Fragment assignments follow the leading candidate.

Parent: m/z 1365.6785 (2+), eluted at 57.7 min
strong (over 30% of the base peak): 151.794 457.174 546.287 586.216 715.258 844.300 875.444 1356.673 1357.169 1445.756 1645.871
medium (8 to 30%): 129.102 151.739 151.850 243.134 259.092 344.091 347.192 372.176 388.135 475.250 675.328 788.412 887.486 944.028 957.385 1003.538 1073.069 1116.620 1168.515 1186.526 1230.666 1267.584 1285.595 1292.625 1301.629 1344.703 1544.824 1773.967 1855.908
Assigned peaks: 347.19 (y3), 475.25 (y4), 546.29 (y5), 675.33 (y6), 788.41 (y7), 875.44 (y8), 1003.54 (y9), 1116.62 (y10), 1230.67 (y11), 1344.70 (y12), 1445.76 (y13), 1544.82 (y14), 1645.87 (y15), 1773.97 (y16), 887.49 (y16++), 944.03 (y17++), 1073.07 (y19++), 344.09 (b3), 457.17 (b4), 586.22 (b5), 715.26 (b6), 844.30 (b7), 957.39 (b8), 1186.53 (b10), 1285.60 (b11), 1855.91 (b16), 1292.63 (b23++), 129.10 (y1-H2O), 1168.52 (b10-H2O), 1267.58 (b11-H2O), 1356.67 (parent-H2O++), 1357.17 (parent-NH3++), 243.13 (internal EL), 259.09 (internal EE), 372.18 (internal ELE), 388.14 (internal EEE)
Peptide matches:
1. C[Pyro-carbamidomethyl]AELEEELKTVTNNLKSLEAQAEK [favoured]
Measured neutral mass: 2729.342 Da

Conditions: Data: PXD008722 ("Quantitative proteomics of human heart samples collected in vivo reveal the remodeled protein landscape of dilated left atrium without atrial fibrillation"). Derived from Homo sapiens. The sample: material: right atrium biopsy; clinical group: mitral valve regurgitation; fraction: 9. Proteins were cut into peptides with trypsin. Acquired on Q Exactive with HCD.